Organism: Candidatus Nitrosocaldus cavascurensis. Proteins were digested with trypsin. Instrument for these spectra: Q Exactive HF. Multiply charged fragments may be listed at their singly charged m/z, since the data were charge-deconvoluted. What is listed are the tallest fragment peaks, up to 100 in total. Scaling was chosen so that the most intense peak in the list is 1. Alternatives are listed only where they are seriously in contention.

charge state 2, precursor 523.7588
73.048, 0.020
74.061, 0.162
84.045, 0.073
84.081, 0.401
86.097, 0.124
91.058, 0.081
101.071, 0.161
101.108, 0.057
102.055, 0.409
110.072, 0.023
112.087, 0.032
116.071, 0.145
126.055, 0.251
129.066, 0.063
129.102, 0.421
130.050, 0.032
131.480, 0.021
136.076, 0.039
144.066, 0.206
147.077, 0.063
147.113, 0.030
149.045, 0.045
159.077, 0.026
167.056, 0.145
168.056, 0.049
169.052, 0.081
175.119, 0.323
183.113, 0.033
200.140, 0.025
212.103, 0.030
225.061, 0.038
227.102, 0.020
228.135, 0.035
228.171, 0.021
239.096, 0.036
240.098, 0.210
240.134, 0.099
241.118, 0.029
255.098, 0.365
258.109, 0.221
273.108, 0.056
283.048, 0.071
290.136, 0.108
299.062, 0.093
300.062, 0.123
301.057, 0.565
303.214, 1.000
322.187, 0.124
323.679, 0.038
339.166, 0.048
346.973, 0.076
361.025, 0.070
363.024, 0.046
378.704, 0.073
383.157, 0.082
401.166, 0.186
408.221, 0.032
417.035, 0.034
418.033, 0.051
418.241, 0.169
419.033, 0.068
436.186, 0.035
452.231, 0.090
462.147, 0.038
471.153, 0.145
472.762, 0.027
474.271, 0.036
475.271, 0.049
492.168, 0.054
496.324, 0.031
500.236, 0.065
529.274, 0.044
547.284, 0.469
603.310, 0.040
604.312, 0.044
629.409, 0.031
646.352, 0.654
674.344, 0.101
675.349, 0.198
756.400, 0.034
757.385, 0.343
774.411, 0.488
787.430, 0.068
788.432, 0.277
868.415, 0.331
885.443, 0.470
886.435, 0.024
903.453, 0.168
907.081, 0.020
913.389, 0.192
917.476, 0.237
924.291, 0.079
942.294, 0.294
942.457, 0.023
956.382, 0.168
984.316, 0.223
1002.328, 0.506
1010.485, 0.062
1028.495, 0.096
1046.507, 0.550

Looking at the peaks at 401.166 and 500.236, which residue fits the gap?
Observed 99.070, residue mass 99.068, matched to valine (V).

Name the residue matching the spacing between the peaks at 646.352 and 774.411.
The distance between the peaks is 128.059, which fits the residue mass of glutamine (Q), 128.059.

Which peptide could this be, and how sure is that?
  [+42.0106]-TEQVEDKR	almost certain, 99%

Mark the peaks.
imm. T (74.06); imm. E-H2O (84.05); imm. K-NH3 (84.08); imm. Q (101.07); imm. K (101.11); imm. E (102.06); imm. R-NH3 (112.09); a1 (116.07); b1 (144.07); y1 (175.12); b2-H2O (255.10); b2 (273.11); y2 (303.21); y5^2+ (323.68); y6-H2O^2+ (378.70); b3-H2O (383.16); b3 (401.17); y3 (418.24); y7^2+ (452.23); b4 (500.24); y4-H2O (529.27); y4 (547.28); y5 (646.35); y6-H2O (756.40); y6-NH3 (757.39); y6 (774.41); y7-H2O (885.44); y7-NH3 (886.44); y7 (903.45); precursor (1046.51)

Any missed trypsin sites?
The number of missed sites is 1: after K7.

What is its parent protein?
Uncharacterized protein (NCAV_0607, A0A2K5AQ86), residues 2 to 9.

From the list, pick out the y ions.
y1, y2, y3, y4, y5, y6 and y7.

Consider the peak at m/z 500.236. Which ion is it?
The annotation at m/z 500.236 is b4, which stands for the first 4 residues (TEQV), charge 1+.